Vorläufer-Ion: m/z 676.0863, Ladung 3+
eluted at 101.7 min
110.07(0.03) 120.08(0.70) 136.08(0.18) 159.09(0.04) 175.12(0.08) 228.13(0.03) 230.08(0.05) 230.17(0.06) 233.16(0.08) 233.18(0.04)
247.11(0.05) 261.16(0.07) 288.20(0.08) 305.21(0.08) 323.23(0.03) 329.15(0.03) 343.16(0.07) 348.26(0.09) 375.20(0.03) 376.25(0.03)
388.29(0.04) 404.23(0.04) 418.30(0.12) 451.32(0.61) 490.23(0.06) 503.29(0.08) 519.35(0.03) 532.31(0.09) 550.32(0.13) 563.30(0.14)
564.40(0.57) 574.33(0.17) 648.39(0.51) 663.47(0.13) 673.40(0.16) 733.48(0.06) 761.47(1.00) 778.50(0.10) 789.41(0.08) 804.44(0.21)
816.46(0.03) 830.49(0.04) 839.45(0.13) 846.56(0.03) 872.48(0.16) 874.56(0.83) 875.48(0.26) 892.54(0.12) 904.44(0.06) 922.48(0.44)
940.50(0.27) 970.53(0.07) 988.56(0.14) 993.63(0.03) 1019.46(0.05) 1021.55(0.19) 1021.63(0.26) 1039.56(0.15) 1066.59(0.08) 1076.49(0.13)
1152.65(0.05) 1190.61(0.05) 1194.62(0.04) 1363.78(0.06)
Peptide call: [+304.2071]-LTEIIFLNDVIK[+304.2071] 99%
Modifications: a TMTpro tag on the N-terminus and a TMTpro tag on K12
Formula: C83[13C]14H162N16[15N]4O25
Mass error: -0.0 ppm
Intensity explained: 58%
Bond coverage: 11 of 11
Species: Rattus norvegicus
Precursor neutral mass: 2025.237 Da
Stretches of unproven order: none
Interpreted peaks: b4 at 761.47, b5 at 874.56, immonium F at 120.08, y1 at 451.32, y2 at 564.40, b3 at 648.39, b6 at 1021.63, y3 at 663.47, b1 at 418.30, y5 at 892.54, y4 at 778.50, tag ion at 305.21, internal IF-CO at 233.16, internal LND at 343.16, internal IF at 261.16, b9 at 1363.78, internal FLND at 490.23, a4 at 733.48, internal ND at 230.08, a6 at 993.63, a5 at 846.56, internal FLN at 375.20, internal NDV at 329.15, b2 at 519.35, internal LN at 228.13
Another precursor seems to contribute: [+304.2071]-EELYTVLAMVAVTQR, charge 3, m/z 676.38; its peaks: y1 at 175.12, y3 at 404.23, y4 at 503.29, b2 at 563.30, y5 at 574.33, y6 at 673.40, y7 at 804.44, b4 at 839.45, y8 at 875.48, b5 at 940.50, y9 at 988.56, b6 at 1039.56, b7 at 1152.65

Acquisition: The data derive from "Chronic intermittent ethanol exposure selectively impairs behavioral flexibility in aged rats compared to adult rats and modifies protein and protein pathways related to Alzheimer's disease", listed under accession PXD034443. The sample was obtained from Rattus norvegicus. Experimental condition: material: hippocampus; time: aged (70 weeks old at start); tmt mix: ethanol gavage and water gavage rats; fraction: 15. Digestion was done with trypsin. The instrument in this experiment was Q Exactive HF.